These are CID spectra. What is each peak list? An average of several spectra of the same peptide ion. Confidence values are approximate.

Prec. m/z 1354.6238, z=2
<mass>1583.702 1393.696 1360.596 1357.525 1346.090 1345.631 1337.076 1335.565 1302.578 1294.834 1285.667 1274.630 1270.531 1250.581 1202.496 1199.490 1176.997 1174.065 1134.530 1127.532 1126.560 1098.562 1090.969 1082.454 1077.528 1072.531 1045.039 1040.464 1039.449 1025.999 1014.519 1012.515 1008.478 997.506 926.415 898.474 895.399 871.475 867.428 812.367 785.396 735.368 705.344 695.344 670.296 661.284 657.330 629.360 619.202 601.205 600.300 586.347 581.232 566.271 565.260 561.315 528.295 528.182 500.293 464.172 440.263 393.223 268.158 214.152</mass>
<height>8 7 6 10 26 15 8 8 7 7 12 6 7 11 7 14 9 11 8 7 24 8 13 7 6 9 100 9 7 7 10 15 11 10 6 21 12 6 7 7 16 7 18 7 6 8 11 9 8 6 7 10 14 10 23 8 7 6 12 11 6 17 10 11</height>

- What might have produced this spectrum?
  #1 LELTAEQINNPQSAC(cam)GSC(cam)GLGDAFR (near certain, 99%)

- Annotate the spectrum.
  1346.090,precursor-NH3^2
1126.560,b10
565.260,y5
898.474,b8
393.223,y3
785.396,b7
1345.631,precursor-H2O^2
1012.515,b9
1199.490,y11
1090.969,y20^2
895.399,y8
500.293,a5
657.330,b6
1357.525,y13
566.271,y5 13C
1176.997,y22^2
1098.562,a10
1082.454,y20-NH3^2
1270.531,y12
1039.449,y10
735.368,y7
528.295,b5

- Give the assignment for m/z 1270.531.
  The ion y12 gives the peak at m/z 1270.531; it corresponds to the last 12 residues (ACGSCGLGDAFR), charge 1+.

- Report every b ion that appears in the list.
  b5, b6, b7, b8, b9 and b10.

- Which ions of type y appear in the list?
  y3, y5, y7, y8, y10, y11, y12, y13, y20 and y22.

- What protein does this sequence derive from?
  Anamorsin homolog (B6TB21), residues 210 to 234.